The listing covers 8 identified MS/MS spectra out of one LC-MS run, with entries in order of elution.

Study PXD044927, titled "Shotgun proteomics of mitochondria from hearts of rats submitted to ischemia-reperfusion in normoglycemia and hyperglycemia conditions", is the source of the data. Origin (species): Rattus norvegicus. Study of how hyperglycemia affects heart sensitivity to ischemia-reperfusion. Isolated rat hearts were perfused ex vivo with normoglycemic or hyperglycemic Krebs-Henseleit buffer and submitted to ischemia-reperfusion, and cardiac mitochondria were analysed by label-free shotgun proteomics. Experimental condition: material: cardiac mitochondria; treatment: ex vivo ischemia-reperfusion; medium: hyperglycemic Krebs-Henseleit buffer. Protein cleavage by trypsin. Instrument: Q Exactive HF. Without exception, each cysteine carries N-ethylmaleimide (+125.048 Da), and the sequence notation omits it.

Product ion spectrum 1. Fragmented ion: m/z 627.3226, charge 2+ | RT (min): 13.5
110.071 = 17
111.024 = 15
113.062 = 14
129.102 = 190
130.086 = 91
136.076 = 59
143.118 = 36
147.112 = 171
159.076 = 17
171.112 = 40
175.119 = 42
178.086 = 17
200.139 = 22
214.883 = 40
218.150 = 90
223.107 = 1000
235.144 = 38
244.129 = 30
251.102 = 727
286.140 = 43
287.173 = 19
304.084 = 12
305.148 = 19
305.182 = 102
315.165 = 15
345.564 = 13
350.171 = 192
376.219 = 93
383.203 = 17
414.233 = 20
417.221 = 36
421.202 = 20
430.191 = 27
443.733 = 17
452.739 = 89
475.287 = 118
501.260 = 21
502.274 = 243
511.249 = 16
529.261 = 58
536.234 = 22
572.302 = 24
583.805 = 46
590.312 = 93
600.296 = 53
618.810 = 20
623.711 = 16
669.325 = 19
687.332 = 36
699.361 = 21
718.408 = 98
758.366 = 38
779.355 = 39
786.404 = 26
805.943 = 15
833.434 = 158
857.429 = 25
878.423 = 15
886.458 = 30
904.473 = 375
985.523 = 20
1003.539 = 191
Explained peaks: 147.11 -> y1; 218.15 -> y2; 305.18 -> y3; 376.22 -> y4; 475.29 -> y5; 590.31 -> y6; 718.41 -> y7; 833.43 -> y8; 417.22 -> y8++; 904.47 -> y9; 452.74 -> y9++; 1003.54 -> y10; 502.27 -> y10++; 583.81 -> y11++; 251.10 -> b2; 350.17 -> b3; 536.23 -> b5; 779.36 -> b7; 878.42 -> b8; 129.10 -> y1-H2O; 130.09 -> y1-NH3; 200.14 -> y2-H2O; 287.17 -> y3-H2O; 572.30 -> y6-H2O; 886.46 -> y9-H2O; 443.73 -> y9-H2O++; 985.52 -> y10-H2O; 223.11 -> a2; 618.81 -> p-NH3++; 143.12 -> VA-CO internal; 159.08 -> AS internal; 171.11 -> VA internal; 244.13 -> DK internal; 286.14 -> VAD internal; 315.17 -> ADK internal; 414.23 -> VADK internal; 430.19 -> ADKD internal; 136.08 -> imm(Y)
Hits:
* SYVADKDVASAK	99%
Precursor mass error: +0.6 ppm | Explained intensity: 88%

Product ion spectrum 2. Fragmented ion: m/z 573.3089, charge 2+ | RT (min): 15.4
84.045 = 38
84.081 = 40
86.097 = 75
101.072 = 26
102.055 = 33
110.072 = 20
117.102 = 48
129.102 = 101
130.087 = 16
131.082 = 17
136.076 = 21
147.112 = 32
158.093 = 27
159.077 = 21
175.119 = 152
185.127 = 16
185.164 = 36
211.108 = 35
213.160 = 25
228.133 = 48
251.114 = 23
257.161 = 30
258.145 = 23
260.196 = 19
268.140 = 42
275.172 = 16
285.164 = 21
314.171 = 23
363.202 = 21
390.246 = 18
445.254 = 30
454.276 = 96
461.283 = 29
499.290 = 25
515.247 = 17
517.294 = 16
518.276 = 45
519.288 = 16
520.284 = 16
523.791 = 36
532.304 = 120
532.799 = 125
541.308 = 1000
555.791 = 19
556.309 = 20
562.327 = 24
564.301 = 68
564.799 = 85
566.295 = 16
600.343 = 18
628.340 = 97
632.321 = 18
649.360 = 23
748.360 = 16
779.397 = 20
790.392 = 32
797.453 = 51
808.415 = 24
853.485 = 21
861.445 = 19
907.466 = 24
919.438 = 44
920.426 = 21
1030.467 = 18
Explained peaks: 175.12 -> y1; 518.28 -> y4; 748.36 -> y6; 861.45 -> y7; 285.16 -> b2; 499.29 -> b4; 628.34 -> b5; 363.20 -> b6++; 158.09 -> y1-NH3; 257.16 -> y2-NH3; 454.28 -> y4-CH4SO; 797.45 -> y7-CH4SO; 268.14 -> b2-NH3; 101.07 -> a1; 600.34 -> a5; 541.31 -> p-CH4SO++; 564.30 -> p-H2O++; 564.80 -> p-NH3++; 84.05 -> imm(E-H2O); 86.10 -> imm(L/I); 102.06 -> imm(E)
Hits:
* QRLTEPM[+15.9949]VR	99%
Precursor mass error: +0.8 ppm | Explained intensity: 60%
Probable co-eluting peptide: TGDEKYIEESTASKR/3 at m/z 571.95, with 159.08 -> b2; 390.25 -> y3; 461.28 -> y4; 562.33 -> y5; 649.36 -> y6

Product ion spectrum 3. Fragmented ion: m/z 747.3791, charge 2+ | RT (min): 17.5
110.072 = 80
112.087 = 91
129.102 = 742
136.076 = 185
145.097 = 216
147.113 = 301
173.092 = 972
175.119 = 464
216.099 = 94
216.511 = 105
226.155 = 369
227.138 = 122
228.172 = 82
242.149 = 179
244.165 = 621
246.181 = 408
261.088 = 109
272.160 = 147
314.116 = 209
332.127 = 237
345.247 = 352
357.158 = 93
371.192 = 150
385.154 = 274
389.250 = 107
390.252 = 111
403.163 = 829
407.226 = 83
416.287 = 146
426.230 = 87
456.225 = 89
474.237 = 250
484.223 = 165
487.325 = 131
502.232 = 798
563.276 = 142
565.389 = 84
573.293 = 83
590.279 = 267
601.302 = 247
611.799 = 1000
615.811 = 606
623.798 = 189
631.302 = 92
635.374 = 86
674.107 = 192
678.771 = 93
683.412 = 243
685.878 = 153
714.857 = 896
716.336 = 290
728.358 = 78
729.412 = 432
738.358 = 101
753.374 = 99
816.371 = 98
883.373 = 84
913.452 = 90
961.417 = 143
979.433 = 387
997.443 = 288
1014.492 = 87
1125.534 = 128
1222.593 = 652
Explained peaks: 147.11 -> y1; 244.17 -> y2; 407.23 -> y3; 753.37 -> y7; 997.44 -> y9; 1125.53 -> y10; 563.28 -> y10++; 1222.59 -> y11; 611.80 -> y11++; 173.09 -> b2; 272.16 -> b3; 371.19 -> b7++; 129.10 -> y1-H2O; 226.16 -> y2-H2O; 227.14 -> y2-NH3; 979.43 -> y9-H2O; 145.10 -> a2; 136.08 -> imm(Y)
Hits:
* TAVPKEDSATSYPK	99%
Precursor mass error: +1.8 ppm | Explained intensity: 39%

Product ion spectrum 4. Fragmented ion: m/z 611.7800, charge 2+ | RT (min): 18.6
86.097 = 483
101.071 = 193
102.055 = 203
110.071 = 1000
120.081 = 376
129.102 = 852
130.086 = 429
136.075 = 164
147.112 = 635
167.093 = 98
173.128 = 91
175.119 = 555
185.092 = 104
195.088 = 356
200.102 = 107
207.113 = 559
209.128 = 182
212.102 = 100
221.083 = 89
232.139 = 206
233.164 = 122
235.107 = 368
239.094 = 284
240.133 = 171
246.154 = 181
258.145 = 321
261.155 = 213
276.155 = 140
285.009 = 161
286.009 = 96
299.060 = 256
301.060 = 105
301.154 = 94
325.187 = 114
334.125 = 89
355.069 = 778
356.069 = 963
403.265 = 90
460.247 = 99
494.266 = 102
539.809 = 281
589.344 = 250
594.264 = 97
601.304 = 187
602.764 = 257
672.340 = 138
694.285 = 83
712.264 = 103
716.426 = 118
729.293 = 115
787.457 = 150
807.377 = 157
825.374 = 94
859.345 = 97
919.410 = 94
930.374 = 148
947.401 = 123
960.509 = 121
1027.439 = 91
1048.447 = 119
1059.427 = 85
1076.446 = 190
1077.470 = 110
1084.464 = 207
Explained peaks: 147.11 -> y1; 276.16 -> y2; 729.29 -> b5; 947.40 -> b7; 1076.45 -> b8; 129.10 -> y1-H2O; 130.09 -> y1-NH3; 258.15 -> y2-H2O; 1077.47 -> y8-NH3; 212.10 -> b2-H2O; 712.26 -> b5-NH3; 859.35 -> b6-NH3; 930.37 -> b7-NH3; 1059.43 -> b8-NH3; 101.07 -> a1; 919.41 -> a7; 1048.45 -> a8; 102.06 -> imm(E); 120.08 -> imm(F)
Hits:
* QTCRDFAEK	90%
Precursor mass error: +0.5 ppm | Explained intensity: 30%

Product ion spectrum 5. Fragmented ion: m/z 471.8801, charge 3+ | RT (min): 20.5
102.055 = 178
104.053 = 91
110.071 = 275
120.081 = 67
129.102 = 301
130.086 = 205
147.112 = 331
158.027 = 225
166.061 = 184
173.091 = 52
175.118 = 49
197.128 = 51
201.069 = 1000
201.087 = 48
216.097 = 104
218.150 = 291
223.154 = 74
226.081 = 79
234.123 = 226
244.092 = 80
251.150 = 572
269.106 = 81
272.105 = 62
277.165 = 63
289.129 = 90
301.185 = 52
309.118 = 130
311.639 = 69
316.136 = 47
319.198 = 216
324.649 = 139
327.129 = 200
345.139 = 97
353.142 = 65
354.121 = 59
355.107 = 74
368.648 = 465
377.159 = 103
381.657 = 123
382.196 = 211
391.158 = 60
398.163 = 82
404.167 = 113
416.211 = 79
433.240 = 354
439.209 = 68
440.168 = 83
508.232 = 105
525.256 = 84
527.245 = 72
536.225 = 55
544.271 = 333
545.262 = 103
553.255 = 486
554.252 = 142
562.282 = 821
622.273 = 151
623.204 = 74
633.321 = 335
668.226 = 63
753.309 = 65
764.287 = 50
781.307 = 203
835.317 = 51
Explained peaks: 147.11 -> y1; 218.15 -> y2; 319.20 -> y3; 433.24 -> y4; 562.28 -> y5; 633.32 -> y6; 251.15 -> b2; 439.21 -> b4; 553.26 -> b5; 781.31 -> b6; 391.16 -> b6++; 129.10 -> y1-H2O; 130.09 -> y1-NH3; 301.19 -> y3-H2O; 416.21 -> y4-NH3; 544.27 -> y5-H2O; 545.26 -> y5-NH3; 536.23 -> b5-NH3; 764.29 -> b6-NH3; 835.32 -> b7-NH3; 223.15 -> a2; 525.26 -> a5; 173.09 -> TA internal; 201.09 -> AE internal; 216.10 -> NT internal; 226.08 -> EN-H2O internal; 244.09 -> EN internal; 269.11 -> HM internal; 327.13 -> ENT-H2O internal; 345.14 -> ENT internal; 440.17 -> HMGN internal; 102.06 -> imm(E); 104.05 -> imm(M); 110.07 -> imm(H)
Hits:
* IHMGNCAENTAK	99%
Precursor mass error: +0.6 ppm | Explained intensity: 60%

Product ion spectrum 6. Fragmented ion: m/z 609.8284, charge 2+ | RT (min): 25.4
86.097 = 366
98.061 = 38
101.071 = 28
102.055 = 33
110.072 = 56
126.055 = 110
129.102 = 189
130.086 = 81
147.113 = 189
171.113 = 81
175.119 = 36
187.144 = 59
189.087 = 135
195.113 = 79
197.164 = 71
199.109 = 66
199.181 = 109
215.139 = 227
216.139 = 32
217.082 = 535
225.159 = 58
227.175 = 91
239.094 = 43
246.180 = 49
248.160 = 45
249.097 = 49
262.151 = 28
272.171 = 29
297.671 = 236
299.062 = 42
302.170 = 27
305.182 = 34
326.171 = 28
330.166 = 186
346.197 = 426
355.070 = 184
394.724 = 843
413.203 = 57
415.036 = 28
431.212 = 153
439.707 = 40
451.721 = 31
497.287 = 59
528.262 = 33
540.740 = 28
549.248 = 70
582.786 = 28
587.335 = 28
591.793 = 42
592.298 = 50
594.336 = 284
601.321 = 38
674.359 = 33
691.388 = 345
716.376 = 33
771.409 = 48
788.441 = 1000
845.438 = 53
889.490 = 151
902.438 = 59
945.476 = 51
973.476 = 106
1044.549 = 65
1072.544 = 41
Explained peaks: 175.12 -> y1; 272.17 -> y2; 497.29 -> y4; 594.34 -> y5; 297.67 -> y5++; 691.39 -> y6; 346.20 -> y6++; 788.44 -> y7; 394.72 -> y7++; 889.49 -> y8; 217.08 -> b2; 330.17 -> b3; 431.21 -> b4; 528.26 -> b5; 674.36 -> y6-NH3; 771.41 -> y7-NH3; 413.20 -> b4-H2O; 189.09 -> a2; 302.17 -> a3; 171.11 -> TP-CO internal; 187.14 -> IT-CO internal; 195.11 -> PP internal; 199.11 -> TP internal; 215.14 -> IT internal; 86.10 -> imm(L/I); 101.07 -> imm(Q); 102.06 -> imm(E)
Hits:
* SEITPPPPQPR	99%
Precursor mass error: +1.5 ppm | Explained intensity: 71%

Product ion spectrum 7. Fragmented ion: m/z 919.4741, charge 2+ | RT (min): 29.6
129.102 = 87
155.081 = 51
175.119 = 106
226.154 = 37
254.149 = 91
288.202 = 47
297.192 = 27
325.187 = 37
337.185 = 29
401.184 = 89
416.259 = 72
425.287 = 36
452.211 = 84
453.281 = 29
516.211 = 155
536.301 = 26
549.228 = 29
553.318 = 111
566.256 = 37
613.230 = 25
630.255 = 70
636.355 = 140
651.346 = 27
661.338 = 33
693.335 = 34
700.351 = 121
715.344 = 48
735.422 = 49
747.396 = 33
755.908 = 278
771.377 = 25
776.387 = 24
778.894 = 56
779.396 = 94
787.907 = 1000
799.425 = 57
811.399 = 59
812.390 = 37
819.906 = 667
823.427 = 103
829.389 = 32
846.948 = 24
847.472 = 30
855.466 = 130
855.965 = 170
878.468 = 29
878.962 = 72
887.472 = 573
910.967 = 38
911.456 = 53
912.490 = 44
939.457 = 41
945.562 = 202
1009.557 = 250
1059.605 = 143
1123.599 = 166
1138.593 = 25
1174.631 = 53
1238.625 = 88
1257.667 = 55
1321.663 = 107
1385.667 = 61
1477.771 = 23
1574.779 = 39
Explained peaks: 175.12 -> y1; 288.20 -> y2; 416.26 -> y3; 553.32 -> y4; 700.35 -> y5; 799.43 -> y6; 1009.56 -> y8; 1123.60 -> y9; 1238.63 -> y10; 1385.67 -> y11; 693.34 -> y11++; 771.38 -> y13++; 819.91 -> y14++; 297.19 -> b3; 453.28 -> b5; 715.34 -> b7; 829.39 -> b8; 1138.59 -> b11; 536.30 -> y4-NH3; 636.36 -> y5-CH4SO; 735.42 -> y6-CH4SO; 945.56 -> y8-CH4SO; 1059.61 -> y9-CH4SO; 1174.63 -> y10-CH4SO; 1321.66 -> y11-CH4SO; 661.34 -> y11-CH4SO++; 787.91 -> y14-CH4SO++; 811.40 -> y14-NH3++; 337.19 -> b4-NH3; 651.35 -> b7-CH4SO; 425.29 -> a5; 887.47 -> p-CH4SO++; 910.97 -> p-NH3++; 254.15 -> PGV internal; 325.19 -> NPL internal; 401.18 -> PGVM[+15.9949] internal; 516.21 -> PGVM[+15.9949]D internal; 630.26 -> PGVM[+15.9949]DN internal
Hits:
* KAPGVM[+15.9949]DNPLVM[+15.9949]HQLR	99%
Precursor mass error: -0.1 ppm | Explained intensity: 75%

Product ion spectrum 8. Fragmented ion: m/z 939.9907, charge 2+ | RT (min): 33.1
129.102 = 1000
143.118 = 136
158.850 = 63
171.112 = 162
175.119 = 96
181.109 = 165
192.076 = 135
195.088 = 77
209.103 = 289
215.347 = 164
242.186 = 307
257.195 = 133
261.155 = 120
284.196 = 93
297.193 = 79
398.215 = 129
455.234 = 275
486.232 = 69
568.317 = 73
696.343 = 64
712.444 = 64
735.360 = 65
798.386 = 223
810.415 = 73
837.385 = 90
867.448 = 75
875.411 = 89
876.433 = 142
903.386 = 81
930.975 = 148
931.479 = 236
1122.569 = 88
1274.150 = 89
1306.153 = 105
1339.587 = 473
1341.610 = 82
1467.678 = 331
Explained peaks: 261.16 -> y2; 398.22 -> y3; 455.23 -> y4; 568.32 -> y5; 1339.59 -> y11; 1467.68 -> y12; 798.39 -> y13++; 171.11 -> b2; 284.20 -> b3; 129.10 -> y1-H2O; 143.12 -> a2; 930.98 -> p-H2O++; 931.48 -> p-NH3++; 195.09 -> GH internal; 242.19 -> LK internal; 257.20 -> KK internal
Hits:
* GILKKGDECELLGHNK	99%
Precursor mass error: -0.0 ppm | Explained intensity: 64%